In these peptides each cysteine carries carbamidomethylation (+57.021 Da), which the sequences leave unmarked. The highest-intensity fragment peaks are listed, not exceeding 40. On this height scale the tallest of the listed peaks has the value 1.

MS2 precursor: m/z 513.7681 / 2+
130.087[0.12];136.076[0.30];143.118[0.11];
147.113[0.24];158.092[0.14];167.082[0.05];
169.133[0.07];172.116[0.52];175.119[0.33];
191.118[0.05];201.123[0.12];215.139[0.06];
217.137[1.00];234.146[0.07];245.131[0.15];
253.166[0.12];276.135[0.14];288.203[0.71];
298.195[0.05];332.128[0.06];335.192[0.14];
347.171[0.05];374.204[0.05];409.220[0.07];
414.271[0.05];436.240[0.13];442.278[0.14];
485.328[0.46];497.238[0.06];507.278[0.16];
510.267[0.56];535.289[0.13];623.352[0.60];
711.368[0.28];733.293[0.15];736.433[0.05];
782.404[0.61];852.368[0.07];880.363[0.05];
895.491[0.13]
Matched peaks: y_1-NH3 = 130.087, y_1 = 147.113, a_2 = 217.137, y_2 = 234.146, b_2 = 245.131, int(AGF) = 276.135, y_3 = 335.192, int(AGFA) = 347.171, y_4 = 436.240, y_5 = 507.278, y_7 = 711.368, y_8 = 782.404, y_9 = 895.491
Proposed peptide: MLAGFATTSK
How sure: 0.99
Not ruled out: none
PTMs: none | Chemical formula: C45H75N11O14S | Calculated monoisotopic mass: 1025.5216 Da | Mass error: +0.1 ppm | Share of listed intensity explained: 38% | Backbone bonds with an ion: 8 of 9 | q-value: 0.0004 | Protein: SET domain-containing protein (KK1_015649, A0A151SZN1)

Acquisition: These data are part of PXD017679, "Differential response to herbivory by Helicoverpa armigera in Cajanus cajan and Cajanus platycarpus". The sample derives from Cajanus cajan. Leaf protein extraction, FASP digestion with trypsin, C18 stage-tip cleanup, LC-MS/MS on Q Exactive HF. Experimental condition: material: leaf. Digestion of the proteins employed trypsin. Data were collected on Q Exactive HF.